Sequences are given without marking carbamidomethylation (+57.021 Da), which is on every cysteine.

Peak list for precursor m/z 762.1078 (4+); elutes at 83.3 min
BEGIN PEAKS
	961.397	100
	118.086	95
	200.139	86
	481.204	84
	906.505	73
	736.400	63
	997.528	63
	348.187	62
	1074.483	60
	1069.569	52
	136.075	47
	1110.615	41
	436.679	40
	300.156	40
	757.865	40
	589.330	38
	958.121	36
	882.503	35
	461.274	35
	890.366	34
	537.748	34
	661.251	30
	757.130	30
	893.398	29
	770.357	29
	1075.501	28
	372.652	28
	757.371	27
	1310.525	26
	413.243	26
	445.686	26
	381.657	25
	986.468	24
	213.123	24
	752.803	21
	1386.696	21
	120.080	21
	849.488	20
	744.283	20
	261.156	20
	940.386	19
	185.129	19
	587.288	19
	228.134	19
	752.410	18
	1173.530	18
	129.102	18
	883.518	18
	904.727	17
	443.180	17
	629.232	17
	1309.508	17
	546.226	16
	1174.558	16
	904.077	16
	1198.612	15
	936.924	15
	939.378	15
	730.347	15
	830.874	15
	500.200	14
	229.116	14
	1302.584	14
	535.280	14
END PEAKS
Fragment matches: 120.080 Imm-F, 129.102 y1-H2O, 136.075 Imm-Y, 185.129 internal AI, 229.116 internal VE, 261.156 y2, 348.187 y3, 372.652 b7-H2O++, 381.657 b7++, 436.679 b8-H2O++, 445.686 b8++, 461.274 y4, 481.204 b9++, 535.280 y9++, 537.748 b10++, 546.226 b5, 587.288 b11++, 589.330 y5, 661.251 b6, 736.400 y6, 744.283 b7-H2O, 849.488 y7, 890.366 b8, 906.505 y8, 936.924 y16++, 961.397 b9, 986.468 y17++, 1069.569 y9, 1074.483 b10, 1198.612 y10, 1302.584 b12, 1386.696 y12
Candidate: HTSGYDTQAIVENNESTEYGLFQISNK 99%
Modifications: none | Molecular formula: C131H197N35O49 | Mass error: +0.7 ppm | Explained intensity: 54% | Protein: Alpha-lactalbumin (LALBA, P00709) | Species: Homo sapiens | Residues the ladder does not order: H1-Y5, N13-E15, S16-T17, N26-K27

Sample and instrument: Biological source: Homo sapiens. Which fragmentation method? HCD.